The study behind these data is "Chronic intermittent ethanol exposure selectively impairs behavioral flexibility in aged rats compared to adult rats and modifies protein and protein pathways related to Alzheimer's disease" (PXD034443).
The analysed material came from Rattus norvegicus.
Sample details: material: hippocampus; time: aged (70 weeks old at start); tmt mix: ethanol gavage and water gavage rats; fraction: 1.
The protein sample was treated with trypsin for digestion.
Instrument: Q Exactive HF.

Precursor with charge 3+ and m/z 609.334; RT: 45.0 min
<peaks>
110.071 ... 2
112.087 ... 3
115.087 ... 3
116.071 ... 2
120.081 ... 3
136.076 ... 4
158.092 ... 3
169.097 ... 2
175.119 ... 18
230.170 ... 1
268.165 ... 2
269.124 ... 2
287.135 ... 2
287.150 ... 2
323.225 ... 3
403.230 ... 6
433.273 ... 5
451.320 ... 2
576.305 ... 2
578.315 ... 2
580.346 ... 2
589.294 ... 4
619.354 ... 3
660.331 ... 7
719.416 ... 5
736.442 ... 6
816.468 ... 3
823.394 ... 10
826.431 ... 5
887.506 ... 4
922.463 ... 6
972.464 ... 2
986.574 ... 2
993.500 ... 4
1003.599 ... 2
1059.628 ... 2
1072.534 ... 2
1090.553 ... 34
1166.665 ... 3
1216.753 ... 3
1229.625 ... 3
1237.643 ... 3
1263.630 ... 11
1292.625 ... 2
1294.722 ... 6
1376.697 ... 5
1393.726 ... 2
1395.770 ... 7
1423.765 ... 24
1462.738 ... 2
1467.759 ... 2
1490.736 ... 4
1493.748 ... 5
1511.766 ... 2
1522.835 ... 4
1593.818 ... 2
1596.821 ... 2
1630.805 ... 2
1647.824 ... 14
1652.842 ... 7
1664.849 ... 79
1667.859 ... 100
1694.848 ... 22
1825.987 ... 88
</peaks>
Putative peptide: (tmtpro)-QFRPAVYAGEVER - firm, 99%
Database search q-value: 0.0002
From protein: Uridine diphosphate glucose pyrophosphatase NUDT14 (Nudt14, D4A1D4)
Position in protein: 60-72
Protein's organism: Rattus norvegicus
Order taken from the database: none
Annotated peaks: immonium R-NH3 = 112.087; immonium F = 120.081; immonium Y = 136.076; y1-NH3 = 158.092; y1 = 175.119; internal-PAV = 268.165; y2-NH3 = 287.135; y3 = 403.230; b1 = 433.273; b2 = 580.346; y5 = 589.294; b8++ = 619.354; y6 = 660.331; b3-NH3 = 719.416; b3 = 736.442; b4-NH3 = 816.468; y7 = 823.394; b5-NH3 = 887.506; y8 = 922.463; b6-NH3 = 986.574; y9 = 993.500; b6 = 1003.599; y10-H2O = 1072.534; y10 = 1090.553; b7 = 1166.665; y11-NH3 = 1229.625; b9 = 1294.722; y12-NH3 = 1376.697; y12 = 1393.726; a10 = 1395.770; b10 = 1423.765; b11 = 1522.835; precursor = 1825.987